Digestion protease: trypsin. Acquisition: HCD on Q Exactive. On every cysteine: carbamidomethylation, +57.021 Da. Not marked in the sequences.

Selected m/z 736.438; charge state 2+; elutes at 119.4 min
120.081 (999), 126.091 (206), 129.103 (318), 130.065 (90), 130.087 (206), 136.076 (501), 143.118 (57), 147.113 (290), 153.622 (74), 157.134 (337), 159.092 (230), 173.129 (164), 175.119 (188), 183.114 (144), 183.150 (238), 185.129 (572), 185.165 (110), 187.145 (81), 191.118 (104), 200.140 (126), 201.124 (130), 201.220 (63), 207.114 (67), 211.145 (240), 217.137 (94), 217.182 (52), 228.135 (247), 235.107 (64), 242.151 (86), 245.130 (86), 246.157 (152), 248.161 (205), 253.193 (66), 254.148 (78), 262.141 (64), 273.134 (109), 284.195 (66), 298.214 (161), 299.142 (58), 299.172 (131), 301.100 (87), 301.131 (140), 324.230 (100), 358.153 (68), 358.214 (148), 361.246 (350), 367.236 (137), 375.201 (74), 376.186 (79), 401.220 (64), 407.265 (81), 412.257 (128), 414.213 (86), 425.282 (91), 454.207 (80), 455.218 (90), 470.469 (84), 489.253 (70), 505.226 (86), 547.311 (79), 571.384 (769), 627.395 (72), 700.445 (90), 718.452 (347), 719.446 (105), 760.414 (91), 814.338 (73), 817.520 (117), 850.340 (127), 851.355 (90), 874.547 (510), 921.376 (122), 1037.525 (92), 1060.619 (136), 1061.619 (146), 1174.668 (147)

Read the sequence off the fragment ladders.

A neutral mass of 1470.861 Da follows from the precursor at m/z 736.438 with charge 2+.

Starting from water plus a proton (19.018), the y series reads from the C-terminus:
y1 147.113: +128.095 = K
y2 248.161: +101.048 = T
y3 361.246: +113.085 = L/I
y5 571.384: +210.138 = a gap (could be L/I + P, in either order)
y6 718.452: +147.068 = F
y7 817.520: +99.068 = V
y8 874.547: +57.027 = G
y9 1060.619: +186.072 = W
y10 1174.668: +114.049 = N
Remaining mass between the last y ion and MH+: 297.20 = a gap (residues unknown)

The b series is read from the N-terminus and starts from a proton (1.007):
b2 185.129: +184.122 = a gap (could be A + L/I, in either order)
b3 298.214: +113.085 = L/I
b4 412.257: +114.043 = N

That gives <184.122>LNWGVF<210.138>LTK; these steps do not settle the rest. L stands for leucine or isoleucine, which have the same mass.

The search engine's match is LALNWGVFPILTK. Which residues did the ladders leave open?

184.122 Da is LA, whose residues add up to 184.121.
210.138 Da is PI, whose residues add up to 210.137.
The whole peptide comes to 1470.860 Da, against 1470.861 measured.

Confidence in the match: 0.99
Labelled peaks: 147.11 y1+ | 248.16 y2+ | 361.25 y3+ | 571.38 y5+ | 718.45 y6+ | 817.52 y7+ | 874.55 y8+ | 1060.62 y9+ | 1174.67 y10+ | 185.13 b2+ | 298.21 b3+ | 412.26 b4+ | 129.10 y1-H2O+ | 130.09 y1-NH3+ | 700.45 y6-H2O+ | 157.13 a2+ | 183.15 internal PI-CO | 200.14 internal LN-CO | 211.15 internal PI | 217.14 internal FP-CO | 228.14 internal LN | 245.13 internal FP | 273.13 internal NW-CO | 299.17 internal ALN | 301.13 internal NW | 324.23 internal PIL | 358.15 internal NWG | 358.21 internal FPI | 401.22 internal GVFP | 414.21 internal LNW | 120.08 immonium F | 159.09 immonium W | 1061.62 y9+ isotope